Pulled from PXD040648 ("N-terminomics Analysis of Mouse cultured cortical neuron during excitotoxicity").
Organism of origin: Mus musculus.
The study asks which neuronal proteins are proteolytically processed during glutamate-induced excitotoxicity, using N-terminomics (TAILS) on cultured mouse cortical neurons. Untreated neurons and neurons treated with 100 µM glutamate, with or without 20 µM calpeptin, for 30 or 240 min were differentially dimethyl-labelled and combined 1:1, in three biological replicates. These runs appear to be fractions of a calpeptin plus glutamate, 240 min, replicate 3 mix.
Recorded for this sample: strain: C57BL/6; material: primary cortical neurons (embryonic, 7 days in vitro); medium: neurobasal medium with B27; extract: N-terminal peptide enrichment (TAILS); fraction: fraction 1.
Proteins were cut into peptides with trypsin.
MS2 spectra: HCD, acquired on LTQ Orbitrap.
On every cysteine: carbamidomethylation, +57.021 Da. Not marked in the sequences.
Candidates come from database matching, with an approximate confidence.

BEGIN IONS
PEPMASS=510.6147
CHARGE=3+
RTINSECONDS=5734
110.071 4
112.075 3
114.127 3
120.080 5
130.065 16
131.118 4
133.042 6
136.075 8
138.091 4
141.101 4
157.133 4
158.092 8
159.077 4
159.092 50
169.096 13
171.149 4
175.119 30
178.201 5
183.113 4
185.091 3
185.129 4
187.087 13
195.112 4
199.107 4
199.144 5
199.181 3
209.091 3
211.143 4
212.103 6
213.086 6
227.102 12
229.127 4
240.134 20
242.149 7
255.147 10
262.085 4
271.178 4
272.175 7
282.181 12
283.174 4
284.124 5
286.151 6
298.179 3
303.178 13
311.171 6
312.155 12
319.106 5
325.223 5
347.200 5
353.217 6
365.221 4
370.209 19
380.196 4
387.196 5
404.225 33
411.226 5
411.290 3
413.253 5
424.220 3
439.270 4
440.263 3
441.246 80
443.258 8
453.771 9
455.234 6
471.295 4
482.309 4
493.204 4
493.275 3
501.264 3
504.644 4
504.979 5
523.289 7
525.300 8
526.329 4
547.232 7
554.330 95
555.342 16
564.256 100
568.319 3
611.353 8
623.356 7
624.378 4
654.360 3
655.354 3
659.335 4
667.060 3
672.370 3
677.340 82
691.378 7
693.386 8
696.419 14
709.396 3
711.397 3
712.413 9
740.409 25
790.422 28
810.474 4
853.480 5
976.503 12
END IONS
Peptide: [+28.0313]-VNQAIWLLCTGAR [0.90]
PTMs: dimethylation on the N-terminus
Error: +2.5 ppm
Matched intensity: 60%
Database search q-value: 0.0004
Organism: Mus musculus
Fragment assignments: 175.119: y1, 303.178: y3, 404.225: y4, 564.256: y5, 677.340: y6, 790.422: y7, 976.503: y8, 242.149: b2, 370.209: b3, 441.246: b4, 554.330: b5, 740.409: b6, 158.092: y1-NH3, 229.127: y2-NH3, 286.151: y3-NH3, 387.196: y4-NH3, 547.232: y5-NH3, 659.335: y6-H2O, 424.220: b4-NH3, 413.253: a4, 712.413: a6, 157.133: int(AI-CO), 159.077: int(TG), 185.129: int(AI), 262.085: int(CT), 319.106: int(CTG), 133.042: Imm-C(cam), 159.092: Imm-W